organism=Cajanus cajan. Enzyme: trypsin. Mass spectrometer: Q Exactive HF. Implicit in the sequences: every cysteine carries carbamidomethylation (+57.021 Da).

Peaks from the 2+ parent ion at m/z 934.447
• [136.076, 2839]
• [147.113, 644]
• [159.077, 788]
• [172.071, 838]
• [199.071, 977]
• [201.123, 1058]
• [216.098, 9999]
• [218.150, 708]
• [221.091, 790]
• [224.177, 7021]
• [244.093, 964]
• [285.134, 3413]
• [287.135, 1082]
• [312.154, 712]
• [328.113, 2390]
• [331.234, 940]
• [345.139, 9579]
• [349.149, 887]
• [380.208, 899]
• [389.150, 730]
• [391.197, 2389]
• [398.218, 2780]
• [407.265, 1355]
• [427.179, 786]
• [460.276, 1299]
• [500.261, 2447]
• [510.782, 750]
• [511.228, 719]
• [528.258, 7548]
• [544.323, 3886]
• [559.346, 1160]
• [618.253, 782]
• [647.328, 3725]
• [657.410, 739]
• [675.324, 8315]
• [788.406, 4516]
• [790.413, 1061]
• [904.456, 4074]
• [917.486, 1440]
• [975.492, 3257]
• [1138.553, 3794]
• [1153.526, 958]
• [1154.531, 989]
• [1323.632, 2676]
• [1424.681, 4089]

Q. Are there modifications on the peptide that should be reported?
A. Negative.

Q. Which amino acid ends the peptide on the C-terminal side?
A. Residue: lysine (K).

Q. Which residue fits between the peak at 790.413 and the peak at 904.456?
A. Measured gap 114.043 versus residue mass 114.043: a match to asparagine (N).

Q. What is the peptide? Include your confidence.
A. TNEVTGQYANACVEIAK
Confidence: 99%

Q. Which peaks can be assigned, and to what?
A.
- b2, 216.10
- b3, 345.14
- y13, 1424.68
- y8, 904.46
- y10, 1138.55
- y9, 975.49
- imm. Y, 136.08
- y12, 1323.63
- b3-NH3, 328.11
- y4, 460.28
- y5, 559.35
- TGQ internal, 287.14
- y7, 790.41
- y2-NH3, 201.12
- b2-NH3, 199.07
- NE internal, 244.09
- y3, 331.23
- GQY internal, 349.15
- TG internal, 159.08
- b4-NH3, 427.18
- CVE internal, 389.15
- y2, 218.15
- y1, 147.11

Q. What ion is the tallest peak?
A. m/z 216.098: b2, the first 2 residues (TN), charge 1+.

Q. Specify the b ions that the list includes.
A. b2 and b3.

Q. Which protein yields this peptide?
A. GDSL esterase/lipase At5g62930 family (KK1_027177, A0A151S871), residues 147 to 163.